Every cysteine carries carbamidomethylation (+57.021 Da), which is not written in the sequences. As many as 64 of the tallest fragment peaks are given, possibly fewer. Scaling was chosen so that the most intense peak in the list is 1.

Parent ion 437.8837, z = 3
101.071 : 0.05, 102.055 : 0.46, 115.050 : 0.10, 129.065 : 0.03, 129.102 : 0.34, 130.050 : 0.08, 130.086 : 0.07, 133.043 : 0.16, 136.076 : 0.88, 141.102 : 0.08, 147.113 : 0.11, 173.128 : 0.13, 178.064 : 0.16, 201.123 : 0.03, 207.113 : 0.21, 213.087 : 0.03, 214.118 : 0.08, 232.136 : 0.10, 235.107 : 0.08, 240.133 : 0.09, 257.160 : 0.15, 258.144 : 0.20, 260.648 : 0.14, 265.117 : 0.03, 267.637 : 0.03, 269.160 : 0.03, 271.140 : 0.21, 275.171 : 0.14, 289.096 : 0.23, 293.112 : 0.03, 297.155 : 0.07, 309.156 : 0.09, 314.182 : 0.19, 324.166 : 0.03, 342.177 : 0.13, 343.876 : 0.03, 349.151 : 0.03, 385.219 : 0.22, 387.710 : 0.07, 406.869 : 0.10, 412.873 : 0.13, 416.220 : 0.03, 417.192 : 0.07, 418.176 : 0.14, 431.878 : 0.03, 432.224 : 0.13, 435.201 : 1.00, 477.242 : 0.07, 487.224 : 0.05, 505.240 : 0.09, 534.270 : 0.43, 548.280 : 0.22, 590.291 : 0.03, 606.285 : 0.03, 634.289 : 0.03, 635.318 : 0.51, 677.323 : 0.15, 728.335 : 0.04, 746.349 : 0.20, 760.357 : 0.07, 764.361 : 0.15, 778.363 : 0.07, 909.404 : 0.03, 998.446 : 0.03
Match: AK(+114.04)AYETVCQK (very strong)
Molecular formula: C55H90N16O19S | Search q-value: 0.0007 | Protein match: E3 ubiquitin-protein ligase RNF213 (Rnf213, E9Q555) | Protein's organism: Mus musculus | Neutral mass: 1310.629 Da | Peptide ends: one end was not made by the enzyme | Order taken from the database: A1-K2
Ions assigned: Q immonium at 101.071; E immonium at 102.055; y1-H2O at 129.102; y1-NH3 at 130.086; C(cam) immonium at 133.043; Y immonium at 136.076; y1 at 147.113; TV-CO internal at 173.128; TV internal at 201.123; AY-CO internal at 207.113; AY internal at 235.107; y2-H2O at 257.160; y2-NH3 at 258.144; YE-CO internal at 265.117; y4^2+ at 267.637; y2 at 275.171; CQ internal at 289.096; YE internal at 293.112; b2-NH3 at 297.155; y5-H2O^2+ at 309.156; b2 at 314.182; b3 at 385.219; y3-H2O at 417.192; y3-NH3 at 418.176; precursor-H2O^3+ at 431.878; y3 at 435.201; K(+114.04)AY internal at 477.242; y4 at 534.270; b4 at 548.280; K(+114.04)AYE internal at 606.285; y5 at 635.318; b5 at 677.323; y6-H2O at 746.349; b6-H2O at 760.357; y6 at 764.361; b6 at 778.363; y7-H2O at 909.404

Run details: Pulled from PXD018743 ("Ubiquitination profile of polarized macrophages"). Species of origin: Mus musculus. The protease here was trypsin. Peptides were fragmented with HCD and the spectra were recorded on Q Exactive.